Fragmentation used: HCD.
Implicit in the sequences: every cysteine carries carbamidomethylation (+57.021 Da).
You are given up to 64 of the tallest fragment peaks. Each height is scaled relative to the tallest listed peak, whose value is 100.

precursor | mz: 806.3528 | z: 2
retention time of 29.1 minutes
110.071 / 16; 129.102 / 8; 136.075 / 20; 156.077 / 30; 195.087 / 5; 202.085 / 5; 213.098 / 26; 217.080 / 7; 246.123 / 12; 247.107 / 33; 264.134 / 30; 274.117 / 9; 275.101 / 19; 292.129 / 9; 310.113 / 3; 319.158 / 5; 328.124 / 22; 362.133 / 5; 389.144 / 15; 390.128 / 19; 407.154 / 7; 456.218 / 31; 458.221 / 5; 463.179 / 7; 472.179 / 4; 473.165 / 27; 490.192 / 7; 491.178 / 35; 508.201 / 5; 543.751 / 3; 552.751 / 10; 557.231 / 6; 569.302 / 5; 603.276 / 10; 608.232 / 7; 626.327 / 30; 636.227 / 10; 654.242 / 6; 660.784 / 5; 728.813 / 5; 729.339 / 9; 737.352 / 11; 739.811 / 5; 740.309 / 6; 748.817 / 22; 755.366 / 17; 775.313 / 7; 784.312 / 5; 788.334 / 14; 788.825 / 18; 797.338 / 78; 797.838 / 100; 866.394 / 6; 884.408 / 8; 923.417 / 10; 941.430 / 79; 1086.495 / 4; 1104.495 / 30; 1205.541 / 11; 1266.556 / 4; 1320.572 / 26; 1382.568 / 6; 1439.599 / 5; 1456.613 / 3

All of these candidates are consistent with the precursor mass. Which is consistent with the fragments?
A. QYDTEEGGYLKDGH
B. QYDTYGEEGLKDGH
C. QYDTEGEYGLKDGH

Answer: B, QYDTYGEEGLKDGH. Matched ions (b and y): 16 for A, 20 for B and 17 for C.

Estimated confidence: 0.99
What each peak is:
p-NH3++: 797.838
y9+: 941.430
p-H2O++: 797.338
b4-NH3+: 491.178
y4+: 456.218
y1+: 156.077
y10+: 1104.495
y6+: 626.327
a2+: 264.134
y2+: 213.098
y12+: 1320.572
y3+: 328.124
immonium Y: 136.075
b3-NH3+: 390.128
b2-NH3+: 275.101
y7+: 755.366
immonium H: 110.071
b3-H2O+: 389.144
y11+: 1205.541
y7-H2O+: 737.352
y10++: 552.751
y11++: 603.276
y9-H2O+: 923.417
b2+: 292.129
b2-H2O+: 274.117
y8+: 884.408
b3+: 407.154
b4-H2O+: 490.192
internal DT: 217.080
b12-NH3+: 1382.568
y8-H2O+: 866.394
b5-NH3+: 654.242
y12++: 660.784
b13++: 728.813
y5+: 569.302
y2-H2O+: 195.087
b4+: 508.201
b13-NH3+: 1439.599
b11-H2O+: 1266.556
b13+: 1456.613
y3-H2O+: 310.113